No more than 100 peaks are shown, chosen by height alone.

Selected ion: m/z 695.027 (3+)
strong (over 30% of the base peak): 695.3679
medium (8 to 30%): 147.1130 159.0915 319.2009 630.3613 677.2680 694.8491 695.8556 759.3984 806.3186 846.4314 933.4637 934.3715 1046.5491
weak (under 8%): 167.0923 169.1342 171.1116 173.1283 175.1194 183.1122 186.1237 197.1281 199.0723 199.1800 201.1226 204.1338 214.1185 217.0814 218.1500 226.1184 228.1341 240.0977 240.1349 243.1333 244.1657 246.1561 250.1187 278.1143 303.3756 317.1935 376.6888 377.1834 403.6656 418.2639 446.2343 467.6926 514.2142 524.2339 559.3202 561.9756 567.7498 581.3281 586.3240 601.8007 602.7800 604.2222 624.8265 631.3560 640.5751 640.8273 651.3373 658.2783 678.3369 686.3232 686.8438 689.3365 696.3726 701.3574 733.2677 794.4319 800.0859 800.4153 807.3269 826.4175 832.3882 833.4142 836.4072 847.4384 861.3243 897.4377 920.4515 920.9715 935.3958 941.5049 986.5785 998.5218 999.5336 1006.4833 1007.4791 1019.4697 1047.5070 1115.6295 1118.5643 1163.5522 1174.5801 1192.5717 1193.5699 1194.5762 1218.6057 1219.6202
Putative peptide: DKVAGH(cam)SLGYGFVNYVTAK [0.55] / DK(cam)VAGHSLGYGFVNYVTAK [0.05]
Positional isomers that this scan does not fully resolve.
Observed mass: 2082.059 Da
Explained peaks for the leading candidate:
mz,ion
147.1130,y1
201.1226,y2-NH3
218.1500,y2
226.1184,b2-H2O
228.1341,internal VAG
278.1143,internal GYG
319.2009,y3
376.6888,b7++
377.1834,internal VNY
418.2639,y4
581.3281,y5
678.3369,y6-NH3
689.3365,precursor-NH3+++
701.3574,y13-NH3++
794.4319,y7
826.4175,y15-H2O++
833.4142,b15++
933.4637,b17++
941.5049,y8
998.5218,y9
999.5336,y9 iso1
1218.6057,y11

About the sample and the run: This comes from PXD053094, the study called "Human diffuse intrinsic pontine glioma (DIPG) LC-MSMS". Derived from Homo sapiens. Conditions of this sample: material: anti-Flag immunoprecipitate from whole-cell lysate; extract: Flag affinity pull-down, SDS-PAGE gel bands. The protein sample was treated with trypsin for digestion. Note that the data were acquired on Q Exactive HF with HCD fragmentation.